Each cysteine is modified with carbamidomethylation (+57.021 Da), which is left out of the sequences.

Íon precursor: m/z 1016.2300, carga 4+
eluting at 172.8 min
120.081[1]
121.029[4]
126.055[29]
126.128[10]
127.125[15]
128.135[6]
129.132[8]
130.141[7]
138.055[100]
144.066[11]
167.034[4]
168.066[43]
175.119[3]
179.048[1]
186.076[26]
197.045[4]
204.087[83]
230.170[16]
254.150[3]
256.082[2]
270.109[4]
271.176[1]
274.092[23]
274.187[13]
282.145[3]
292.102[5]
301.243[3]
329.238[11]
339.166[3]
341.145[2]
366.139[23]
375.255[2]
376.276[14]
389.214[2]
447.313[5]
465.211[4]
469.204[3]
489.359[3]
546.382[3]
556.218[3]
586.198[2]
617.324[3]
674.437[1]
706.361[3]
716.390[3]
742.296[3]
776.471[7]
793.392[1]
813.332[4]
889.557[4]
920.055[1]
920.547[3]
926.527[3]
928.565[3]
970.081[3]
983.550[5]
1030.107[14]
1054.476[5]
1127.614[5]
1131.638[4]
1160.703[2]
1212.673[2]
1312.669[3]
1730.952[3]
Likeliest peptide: TNDANVVCRQLGCGWAM[Oxidation]SAPGNARFGQGSGPIVLDDVR
Confidence: 90%
Modifications: oxidation on M17
Matched intensity: 7%
Backbone bonds with an ion: 9 of 37
From protein: Scavenger receptor cysteine-rich domain-containing protein DMBT1 (DMBT1, Q9UGM3)
Precursor neutral mass: 4060.891 Da
Order not fixed by the main ion series: T1-F25, G26-Q27, G28-S29, P31-I32, L34-D35
Annotated peaks: 274.19 y2; 983.55 y9; 1127.61 y11; 617.32 y5; 1312.67 y13; 926.53 y8; 716.39 y6; 175.12 y1; 389.21 y3; 120.08 imm. F

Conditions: organism=Homo sapiens. Fragmented by HCD.